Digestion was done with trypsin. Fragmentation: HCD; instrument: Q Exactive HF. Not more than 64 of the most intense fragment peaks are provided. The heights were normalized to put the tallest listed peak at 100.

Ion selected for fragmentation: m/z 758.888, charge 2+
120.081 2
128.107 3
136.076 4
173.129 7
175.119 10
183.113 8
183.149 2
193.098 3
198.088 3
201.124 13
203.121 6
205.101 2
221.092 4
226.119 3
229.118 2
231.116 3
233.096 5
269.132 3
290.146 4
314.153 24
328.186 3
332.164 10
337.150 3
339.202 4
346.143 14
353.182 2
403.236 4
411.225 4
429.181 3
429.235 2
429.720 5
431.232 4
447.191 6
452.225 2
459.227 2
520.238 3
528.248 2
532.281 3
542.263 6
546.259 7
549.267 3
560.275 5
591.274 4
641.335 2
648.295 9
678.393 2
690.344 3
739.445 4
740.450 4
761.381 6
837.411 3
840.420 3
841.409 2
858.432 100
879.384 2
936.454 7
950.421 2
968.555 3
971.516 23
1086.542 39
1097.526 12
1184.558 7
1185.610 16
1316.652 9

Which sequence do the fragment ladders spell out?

Precursor m/z 758.888, charge 2+, neutral mass 1515.761 Da.

From the C-terminus, the y series, with water plus one proton (19.018) as its origin:
y1 175.119: +156.101 = R
y2 290.146: +115.027 = D
y4 520.238: +230.092 = a gap that could be E + T, or M + V
y5 591.274: +71.036 = A
y6 648.295: +57.021 = G
y7 761.381: +113.086 = L/I
y8 858.432: +97.051 = P
y9 971.516: +113.084 = L/I
y10 1086.542: +115.026 = D
y11 1185.610: +99.068 = V
y12 1316.652: +131.042 = M
MH+ exceeds the last y ion by 200.12, corresponding to a gap that could be L/I + S, or T + V

Take a proton (1.007) as the start and read the b series from the N-terminus:
b2 201.124: +200.117 = a gap that could be L/I + S, or T + V
b3 332.164: +131.040 = M
b4 431.232: +99.068 = V
b5 546.259: +115.027 = D

The steps fix {200.117}MVDLPLGA{230.092}DR, where a mass stands for residues that they leave open. I and L are not distinguished.

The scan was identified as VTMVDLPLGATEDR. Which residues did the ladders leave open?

Gap 200.117 -> VT (200.116)
Gap 230.092 -> TE (230.090)
The peptide's calculated mass is 1515.760 Da.

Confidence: 0.99
Fragment assignments: 173.13 [a(2)], 175.12 [y(1)], 183.11 [b(2)-18], 201.12 [b(2)], 203.12 [internal-MV-28], 205.10 [internal-TM-28], 229.12 [internal-DL], 231.12 [internal-MV], 233.10 [internal-TM], 290.15 [y(2)], 314.15 [b(3)-18], 328.19 [internal-VDL], 332.16 [b(3)], 339.20 [internal-PLGA], 346.14 [internal-MVD], 403.24 [a(4)], 429.72 [y(8)^2+], 431.23 [b(4)], 447.19 [internal-TMVD], 459.23 [internal-MVDL], 520.24 [y(4)], 528.25 [b(5)-18], 546.26 [b(5)], 591.27 [y(5)], 641.34 [b(6)-18], 648.30 [y(6)], 761.38 [y(7)], 840.42 [y(8)-18], 841.41 [y(8)-17], 858.43 [y(8)], 971.52 [y(9)], 1086.54 [y(10)], 1185.61 [y(11)], 1316.65 [y(12)]
Further peaks fit a co-eluting peptide: GYISPYFVTDAER/2 at m/z 759.37, with 221.09 [b(2)], 690.34 [y(6)], 837.41 [y(7)], 1097.53 [y(9)], 1184.56 [y(10)]